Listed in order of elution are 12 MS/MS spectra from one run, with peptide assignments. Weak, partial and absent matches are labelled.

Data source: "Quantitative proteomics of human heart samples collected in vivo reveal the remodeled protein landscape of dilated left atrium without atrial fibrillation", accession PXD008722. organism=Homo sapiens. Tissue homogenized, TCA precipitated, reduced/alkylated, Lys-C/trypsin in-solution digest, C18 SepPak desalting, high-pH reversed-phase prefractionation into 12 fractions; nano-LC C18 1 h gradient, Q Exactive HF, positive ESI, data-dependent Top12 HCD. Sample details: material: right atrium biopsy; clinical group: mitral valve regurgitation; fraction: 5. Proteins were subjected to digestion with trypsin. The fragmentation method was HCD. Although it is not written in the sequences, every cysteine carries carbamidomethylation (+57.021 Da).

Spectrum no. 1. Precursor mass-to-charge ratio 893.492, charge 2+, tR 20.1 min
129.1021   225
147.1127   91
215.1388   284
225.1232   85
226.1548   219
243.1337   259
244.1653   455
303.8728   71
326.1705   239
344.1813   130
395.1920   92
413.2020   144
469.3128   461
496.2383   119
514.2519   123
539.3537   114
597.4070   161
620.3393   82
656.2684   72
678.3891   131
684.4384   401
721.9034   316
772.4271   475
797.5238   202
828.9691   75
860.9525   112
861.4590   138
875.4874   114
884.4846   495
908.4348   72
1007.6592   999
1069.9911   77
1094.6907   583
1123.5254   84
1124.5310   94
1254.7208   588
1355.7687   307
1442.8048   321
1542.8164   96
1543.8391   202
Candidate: ELTSTCSPIISKPKPK, secure, 99%
Modifications: only the fixed ones; Calculated mass: 1784.9706 Da; Explained intensity: 88%; Bonds covered: 13 of 15; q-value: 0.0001; Taxon: Homo sapiens; Precursor neutral mass: 1784.969 Da
Explained peaks:
y1	147.11
y2	244.17
y4	469.31
y5	597.41
y6	684.44
y7	797.52
y9	1007.66
y10	1094.69
y11	1254.72
y12	1355.77
y12(2+)	678.39
y13	1442.80
y13(2+)	721.90
y14	1543.84
y14(2+)	772.43
y15(2+)	828.97
b2	243.13
b3	344.18
b14	1542.82
y1-H2O	129.10
y2-H2O	226.15
b2-H2O	225.12
b3-H2O	326.17
b4-H2O	413.20
b5-H2O	514.25
a2	215.14
precursor-H2O(2+)	884.48
int PIISK	539.35

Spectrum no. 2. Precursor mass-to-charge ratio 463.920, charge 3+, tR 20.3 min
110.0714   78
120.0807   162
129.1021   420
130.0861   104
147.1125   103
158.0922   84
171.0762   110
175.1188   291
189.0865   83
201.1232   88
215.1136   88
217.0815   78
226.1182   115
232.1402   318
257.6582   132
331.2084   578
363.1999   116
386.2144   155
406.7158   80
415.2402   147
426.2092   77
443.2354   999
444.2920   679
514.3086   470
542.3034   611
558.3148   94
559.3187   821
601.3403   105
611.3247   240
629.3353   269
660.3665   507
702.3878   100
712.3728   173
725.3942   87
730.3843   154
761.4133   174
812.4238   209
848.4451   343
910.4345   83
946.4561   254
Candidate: RTQGVSTTDLVGR, secure, 99%
Modifications: none; Calculated mass: 1388.7372 Da; Explained intensity: 81%; Bonds covered: 10 of 12; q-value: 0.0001; Taxon: Homo sapiens; Precursor neutral mass: 1388.738 Da
Explained peaks:
y1	175.12
y2	232.14
y3	331.21
y4	444.29
y5	559.32
y6	660.37
y7	761.41
y8	848.45
b3	386.21
b4	443.24
b5	542.30
b6	629.34
b7	730.38
b9	946.46
y1-NH3	158.09
y2-NH3	215.11
b4-NH3	426.21
b6-H2O	611.32
b7-H2O	712.37
a4	415.24
a5	514.31
a6	601.34
a7	702.39
int ST-H2O	171.08
int ST	189.09
int TD	217.08

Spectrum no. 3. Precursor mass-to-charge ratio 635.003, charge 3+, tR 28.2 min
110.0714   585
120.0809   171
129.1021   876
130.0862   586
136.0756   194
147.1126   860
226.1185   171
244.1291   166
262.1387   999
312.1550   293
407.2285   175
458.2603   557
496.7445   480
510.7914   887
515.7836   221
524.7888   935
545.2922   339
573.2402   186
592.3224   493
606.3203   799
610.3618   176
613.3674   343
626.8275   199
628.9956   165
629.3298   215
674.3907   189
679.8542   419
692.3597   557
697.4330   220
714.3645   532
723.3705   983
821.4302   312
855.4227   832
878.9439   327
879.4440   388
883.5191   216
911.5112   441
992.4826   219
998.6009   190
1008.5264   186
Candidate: RPEKVIGMHYFSPVDK, secure, 99%
Modifications: none; Calculated mass: 1901.9822 Da; Explained intensity: 81%; Bonds covered: 8 of 15; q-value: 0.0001; Taxon: Homo sapiens; Precursor neutral mass: 1901.987 Da
Explained peaks:
y1	147.11
y2	262.14
y4	458.26
y5	545.29
y6	692.36
y7	855.42
y8	992.48
y8(2+)	496.74
b5	610.36
b8	911.51
b9(2+)	524.79
b10(2+)	606.32
b11(2+)	679.85
b12(2+)	723.37
b14(2+)	821.43
b15(2+)	878.94
y1-H2O	129.10
y1-NH3	130.09
y2-H2O	244.13
b9-H2O(2+)	515.78
b12-H2O(2+)	714.36
a8	883.52
precursor-H2O(3+)	629.00
precursor-NH3(3+)	629.33
int PVD	312.16
imm H	110.07
imm F	120.08
imm Y	136.08
b15(2+) iso1	879.44

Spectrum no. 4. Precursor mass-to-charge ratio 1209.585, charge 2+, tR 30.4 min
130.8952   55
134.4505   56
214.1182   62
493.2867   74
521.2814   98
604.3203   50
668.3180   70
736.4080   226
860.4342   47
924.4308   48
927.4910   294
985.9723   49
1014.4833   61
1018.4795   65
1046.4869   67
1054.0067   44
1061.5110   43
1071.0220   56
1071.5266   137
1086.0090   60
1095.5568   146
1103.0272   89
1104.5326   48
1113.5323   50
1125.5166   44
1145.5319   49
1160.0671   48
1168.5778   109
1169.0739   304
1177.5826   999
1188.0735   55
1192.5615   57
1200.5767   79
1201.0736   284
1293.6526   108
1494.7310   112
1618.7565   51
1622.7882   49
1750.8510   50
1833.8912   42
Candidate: NVLGHM[Oxidation]QQGGSPTPFDRNFATK, probable, 90%
Modifications: oxidation on M6; Calculated mass: 2417.1546 Da; Explained intensity: 71%; Bonds covered: 10 of 21; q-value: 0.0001; Taxon: Homo sapiens; Precursor neutral mass: 2417.155 Da
Explained peaks:
y6	736.41
y9	1095.56
y11	1293.65
y14	1494.73
y15	1622.79
y16	1750.85
y19(2+)	1046.49
y20(2+)	1103.03
b2	214.12
b5	521.28
b6	668.32
b8	924.43
b11	1125.52
b20(2+)	1086.01
y17-CH4SO	1833.89
y19-CH4SO(2+)	1014.48
y20-CH4SO(2+)	1071.02
b6-CH4SO	604.32
b8-CH4SO	860.43
b11-CH4SO	1061.51
b16-CH4SO	1618.76
a5	493.29
precursor-CH4SO(2+)	1177.58
precursor-H2O(2+)	1200.58
precursor-NH3(2+)	1201.07
y20-CH4SO(2+) iso1	1071.53

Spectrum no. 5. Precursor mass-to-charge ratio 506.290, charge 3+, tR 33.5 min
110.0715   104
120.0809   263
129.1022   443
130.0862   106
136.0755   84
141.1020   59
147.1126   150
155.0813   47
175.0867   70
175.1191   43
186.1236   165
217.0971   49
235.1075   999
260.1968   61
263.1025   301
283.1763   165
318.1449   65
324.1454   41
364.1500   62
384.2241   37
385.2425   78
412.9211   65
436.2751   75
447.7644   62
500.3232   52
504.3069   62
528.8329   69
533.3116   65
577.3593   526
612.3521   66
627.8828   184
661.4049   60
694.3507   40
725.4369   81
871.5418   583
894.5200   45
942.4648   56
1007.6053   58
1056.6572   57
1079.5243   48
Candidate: DFTPGKPLKCIIK, secure, 99%
Modifications: only the fixed ones; Calculated mass: 1515.8483 Da; Explained intensity: 83%; Bonds covered: 9 of 12; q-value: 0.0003; Taxon: Homo sapiens; Precursor neutral mass: 1515.848 Da
Explained peaks:
y1	147.11
y2	260.20
y4	533.31
y5	661.40
y7	871.54
y7(2+)	436.28
y8(2+)	500.32
y9	1056.66
y9(2+)	528.83
y10(2+)	577.36
y10(3+)	385.24
y11(2+)	627.88
b2	263.10
b3	364.15
y1-H2O	129.10
y1-NH3	130.09
a2	235.11
int PG	155.08
int GK	186.12
int PGK	283.18
int TPGK	384.22
int PLKCI	612.35
int PLKCII	725.44
imm F	120.08

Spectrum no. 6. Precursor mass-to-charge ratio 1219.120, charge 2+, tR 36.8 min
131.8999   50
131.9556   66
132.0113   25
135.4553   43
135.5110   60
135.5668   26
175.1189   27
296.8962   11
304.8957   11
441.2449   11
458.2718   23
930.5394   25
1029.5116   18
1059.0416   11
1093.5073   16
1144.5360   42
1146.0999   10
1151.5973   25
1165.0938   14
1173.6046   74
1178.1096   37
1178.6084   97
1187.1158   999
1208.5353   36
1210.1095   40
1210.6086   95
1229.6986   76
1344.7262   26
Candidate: M[Oxidation]NLGVGAYRDDNGKPYVLPSVR, uncertain, 60%
Precursor neutral mass: 2436.225 Da
Explained peaks:
y1	175.12
y4	458.27
y8	930.54
y11	1229.70
y12	1344.73
b10	1093.51
b11	1208.54
y4-NH3	441.24
b10-CH4SO	1029.51
b11-CH4SO	1144.54
precursor-CH4SO(2+)	1187.12
precursor-H2O(2+)	1210.11
precursor-NH3(2+)	1210.61

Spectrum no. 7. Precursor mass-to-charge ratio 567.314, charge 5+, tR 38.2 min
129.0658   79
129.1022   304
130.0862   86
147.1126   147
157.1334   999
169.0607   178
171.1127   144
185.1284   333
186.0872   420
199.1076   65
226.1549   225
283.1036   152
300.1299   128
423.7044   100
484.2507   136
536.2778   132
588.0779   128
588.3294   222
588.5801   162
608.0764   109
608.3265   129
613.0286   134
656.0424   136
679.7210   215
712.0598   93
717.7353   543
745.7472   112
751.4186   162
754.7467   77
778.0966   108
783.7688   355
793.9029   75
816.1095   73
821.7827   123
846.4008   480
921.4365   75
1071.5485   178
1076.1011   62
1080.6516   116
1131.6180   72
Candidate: ALGQNPTNAEVLRVLGKPKPEEMNVK, probable, 90%
Modifications: none; Calculated mass: 2831.5327 Da; Explained intensity: 74%; Bonds covered: 11 of 25; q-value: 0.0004; Taxon: Homo sapiens; Precursor neutral mass: 2831.534 Da
Explained peaks:
y1	147.11
y7	846.40
y7(2+)	423.70
y9	1071.55
y9(2+)	536.28
y16(3+)	613.03
y17(3+)	656.04
y18(3+)	679.72
y19(2+)	1076.10
y19(3+)	717.74
y20(3+)	751.42
y21(3+)	783.77
y22(3+)	821.78
b2	185.13
b5	484.25
y1-H2O	129.10
y1-NH3	130.09
a2	157.13
int LG	171.11
int GQ	186.09
int PT	199.11
int KP	226.15
int GQN	300.13

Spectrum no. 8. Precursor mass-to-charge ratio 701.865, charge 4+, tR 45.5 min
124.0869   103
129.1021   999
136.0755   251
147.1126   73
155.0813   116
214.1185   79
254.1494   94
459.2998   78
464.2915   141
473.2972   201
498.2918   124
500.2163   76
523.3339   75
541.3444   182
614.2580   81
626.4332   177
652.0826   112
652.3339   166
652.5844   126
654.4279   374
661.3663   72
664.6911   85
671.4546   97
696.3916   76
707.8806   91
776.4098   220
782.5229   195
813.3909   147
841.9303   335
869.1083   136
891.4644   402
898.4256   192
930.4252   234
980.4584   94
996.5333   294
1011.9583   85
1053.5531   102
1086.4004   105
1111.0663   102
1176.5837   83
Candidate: KAPGVMDNPLVMHQLRCNGVLEGIR, probable, 90%
Modifications: only the fixed ones; Calculated mass: 2803.4408 Da; Explained intensity: 39%; Bonds covered: 9 of 24; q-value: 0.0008; Taxon: Homo sapiens; Precursor neutral mass: 2803.431 Da
Explained peaks:
y12(2+)	707.88
y13(2+)	776.41
y14(2+)	841.93
y15(2+)	891.46
y17(2+)	996.53
y17(3+)	664.69
y18(2+)	1053.55
y19(2+)	1111.07
y20(2+)	1176.58
y23(3+)	869.11
y23(4+)	652.08
b8	813.39
int PGV	254.15
int PGVMD	500.22
int PGVMDN	614.26
y23(4+) iso1	652.33
y23(4+) iso2	652.58

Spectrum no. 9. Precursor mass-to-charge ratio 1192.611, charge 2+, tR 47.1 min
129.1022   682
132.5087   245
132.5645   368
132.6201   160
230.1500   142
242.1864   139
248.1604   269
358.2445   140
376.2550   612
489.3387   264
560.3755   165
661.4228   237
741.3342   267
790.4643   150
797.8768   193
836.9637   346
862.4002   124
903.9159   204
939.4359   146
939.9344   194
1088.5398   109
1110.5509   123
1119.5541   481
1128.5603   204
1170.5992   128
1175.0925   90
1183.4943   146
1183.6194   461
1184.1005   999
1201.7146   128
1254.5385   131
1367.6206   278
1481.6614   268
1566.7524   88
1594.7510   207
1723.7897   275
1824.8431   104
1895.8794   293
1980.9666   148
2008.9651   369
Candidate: AYTNFDAERDALNIETAIKTK, secure, 99%
Modifications: none; Calculated mass: 2383.2020 Da; Explained intensity: 82%; Bonds covered: 12 of 20; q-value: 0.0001; Precursor neutral mass: 2383.207 Da
Explained peaks:
y2	248.16
y3	376.26
y4	489.34
y5	560.38
y6	661.42
y7	790.46
y11	1201.71
y15(2+)	836.96
b10	1183.49
b11	1254.54
b12	1367.62
b13	1481.66
b13(2+)	741.33
b14	1594.75
b14(2+)	797.88
b15	1723.79
b15(2+)	862.40
b16	1824.84
b17	1895.88
b18	2008.97
b20(2+)	1119.55
y1-H2O	129.10
y2-H2O	230.15
y3-H2O	358.24
b16-H2O(2+)	903.92
b17-H2O(2+)	939.44
b17-NH3(2+)	939.93
b20-H2O(2+)	1110.55
a14	1566.75
a18	1980.97
precursor-NH3(2+)	1184.10
int IK	242.19

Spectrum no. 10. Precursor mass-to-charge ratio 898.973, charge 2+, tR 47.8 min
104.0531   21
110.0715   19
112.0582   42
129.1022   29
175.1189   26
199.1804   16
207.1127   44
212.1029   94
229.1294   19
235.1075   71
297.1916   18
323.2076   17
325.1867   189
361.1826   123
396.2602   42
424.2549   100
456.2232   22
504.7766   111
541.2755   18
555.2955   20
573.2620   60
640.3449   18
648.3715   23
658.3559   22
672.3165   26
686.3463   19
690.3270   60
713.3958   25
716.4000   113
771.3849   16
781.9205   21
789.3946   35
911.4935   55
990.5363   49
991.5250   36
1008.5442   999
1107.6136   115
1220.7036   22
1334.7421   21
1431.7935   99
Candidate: SFMPNLVPPKIPDGER, secure, 99%
Modifications: none; Calculated mass: 1795.9291 Da; Explained intensity: 90%; Bonds covered: 11 of 15; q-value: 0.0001; Taxon: Homo sapiens; Precursor neutral mass: 1795.931 Da
Explained peaks:
y1	175.12
y3	361.18
y5	573.26
y6	686.35
y8	911.49
y9	1008.54
y9(2+)	504.78
y10	1107.61
y11	1220.70
y12	1334.74
y13	1431.79
y13(2+)	716.40
y14(2+)	781.92
b2	235.11
b6	690.33
b7	789.39
y9-H2O	990.54
y9-NH3	991.53
b6-H2O	672.32
b7-H2O	771.38
a2	207.11
int PN	212.10
int PPK	323.21
int PNL	325.19
int PNLV	424.25
int MPNL	456.22
int PPKIPD	648.37
imm M	104.05

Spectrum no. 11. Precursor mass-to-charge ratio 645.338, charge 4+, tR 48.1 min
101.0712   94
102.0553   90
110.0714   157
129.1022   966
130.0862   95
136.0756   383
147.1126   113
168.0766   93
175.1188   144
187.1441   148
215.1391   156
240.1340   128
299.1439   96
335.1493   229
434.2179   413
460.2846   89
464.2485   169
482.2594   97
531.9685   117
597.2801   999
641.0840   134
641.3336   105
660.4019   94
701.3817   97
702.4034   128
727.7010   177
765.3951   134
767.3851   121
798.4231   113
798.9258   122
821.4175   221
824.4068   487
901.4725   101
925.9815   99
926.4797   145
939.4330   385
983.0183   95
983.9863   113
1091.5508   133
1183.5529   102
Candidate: QGVLTLEIRKPCPFDGGIYVCR, secure, 99%
Modifications: only the fixed ones; Calculated mass: 2577.3196 Da; Explained intensity: 65%; Bonds covered: 12 of 21; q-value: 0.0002; Taxon: Homo sapiens; Precursor neutral mass: 2577.323 Da
Explained peaks:
y1	175.12
y2	335.15
y2(2+)	168.08
y3	434.22
y4	597.28
y4(2+)	299.14
y6	767.39
y7	824.41
y8	939.43
y10	1183.55
y16(2+)	983.99
y18(3+)	727.70
y19(3+)	765.40
y20(3+)	798.42
b5-NH3	482.26
b17-H2O(2+)	925.98
b17-NH3(2+)	926.48
b18-NH3(2+)	983.02
a1	101.07
precursor-NH3(4+)	641.08
int LT-CO	187.14
int LT	215.14
imm E	102.06
imm Y	136.08
precursor-NH3(4+) iso1	641.33

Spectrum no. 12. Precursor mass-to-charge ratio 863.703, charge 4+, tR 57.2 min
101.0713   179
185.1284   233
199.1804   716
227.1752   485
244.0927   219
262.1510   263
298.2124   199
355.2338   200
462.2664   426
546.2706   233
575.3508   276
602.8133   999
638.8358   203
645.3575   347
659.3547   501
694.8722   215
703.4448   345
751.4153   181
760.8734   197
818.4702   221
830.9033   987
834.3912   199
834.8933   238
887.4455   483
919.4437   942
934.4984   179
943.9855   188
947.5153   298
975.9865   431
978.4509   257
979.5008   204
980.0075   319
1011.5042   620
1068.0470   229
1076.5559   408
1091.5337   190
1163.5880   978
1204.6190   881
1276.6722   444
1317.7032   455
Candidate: ILQDYKSLQDIIAILGM[Oxidation]DELSEEDKLTVSR, secure, 99%
Modifications: oxidation on M17; Calculated mass: 3450.7804 Da; Explained intensity: 85%; Bonds covered: 18 of 29; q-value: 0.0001; Taxon: Homo sapiens; Precursor neutral mass: 3450.783 Da
Explained peaks:
y2	262.15
y4	462.27
y5	575.35
y6	703.44
y7	818.47
y8	947.52
y9	1076.56
y10	1163.59
y11	1276.67
y11(2+)	638.84
y13(2+)	760.87
y14(2+)	834.39
y16(2+)	919.44
y17(2+)	975.99
y18(2+)	1011.50
y19(2+)	1068.05
b2	227.18
b3	355.23
b10	1204.62
b10(2+)	602.81
b11	1317.70
b11(2+)	659.35
b13(2+)	751.42
y16-CH4SO(2+)	887.45
y17-CH4SO(2+)	943.99
y18-CH4SO(2+)	979.50
a2	199.18
int IA	185.13
int QD	244.09
int IIA	298.21
imm Q	101.07
y14(2+) iso1	834.89
y18-CH4SO(2+) iso1	980.01